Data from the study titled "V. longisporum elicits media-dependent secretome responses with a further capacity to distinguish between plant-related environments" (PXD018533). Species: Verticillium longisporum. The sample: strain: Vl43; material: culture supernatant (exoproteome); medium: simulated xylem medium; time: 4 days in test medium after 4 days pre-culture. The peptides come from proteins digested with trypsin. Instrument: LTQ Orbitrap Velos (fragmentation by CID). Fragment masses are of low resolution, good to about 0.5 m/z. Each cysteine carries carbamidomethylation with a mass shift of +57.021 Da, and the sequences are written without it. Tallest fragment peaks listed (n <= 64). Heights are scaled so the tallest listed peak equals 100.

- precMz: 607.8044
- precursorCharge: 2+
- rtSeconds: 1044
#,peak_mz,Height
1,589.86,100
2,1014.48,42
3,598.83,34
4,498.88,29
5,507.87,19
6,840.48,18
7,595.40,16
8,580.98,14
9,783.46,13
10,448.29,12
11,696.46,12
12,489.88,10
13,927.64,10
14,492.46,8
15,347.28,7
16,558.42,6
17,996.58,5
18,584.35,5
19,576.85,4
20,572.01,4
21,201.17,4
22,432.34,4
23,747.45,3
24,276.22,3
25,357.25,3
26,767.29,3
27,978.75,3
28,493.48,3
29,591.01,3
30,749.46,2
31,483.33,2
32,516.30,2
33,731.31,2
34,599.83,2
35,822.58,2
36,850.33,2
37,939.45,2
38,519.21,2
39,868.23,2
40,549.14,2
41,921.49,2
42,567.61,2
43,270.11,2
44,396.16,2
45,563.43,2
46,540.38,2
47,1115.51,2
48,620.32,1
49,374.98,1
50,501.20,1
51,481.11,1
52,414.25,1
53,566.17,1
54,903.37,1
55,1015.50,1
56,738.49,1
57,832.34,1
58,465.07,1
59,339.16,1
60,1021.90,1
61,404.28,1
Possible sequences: {"VTSSGSTFTATR": "confident, 99%"}
Modifications: none | Formula: C50H83N15O20 | Calculated monoisotopic mass: 1213.5939 Da | Cleavages seen: 9 of 11 | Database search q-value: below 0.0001 | Order not shown by the fragments: T9-A10, T11-R12
Fragment matches:
| m/z | ion |
|---|---|
| 201.17 | b2 |
| 276.22 | y2 |
| 357.25 | b4-H2O |
| 432.34 | b5 |
| 448.29 | y4 |
| 498.88 | y10-H2O 2+ |
| 507.87 | y10 2+ |
| 558.42 | y11 2+ |
| 595.40 | y5 |
| 598.83 | prec-H2O 2+ |
| 620.32 | b7 |
| 696.46 | y6 |
| 749.46 | b8-H2O |
| 767.29 | b8 |
| 783.46 | y7 |
| 822.58 | y8-H2O |
| 840.48 | y8 |
| 850.33 | b9-H2O |
| 927.64 | y9 |
| 939.45 | b10 |
| 996.58 | y10-H2O |
| 1014.48 | y10 |
| 1015.50 | y10 isotope |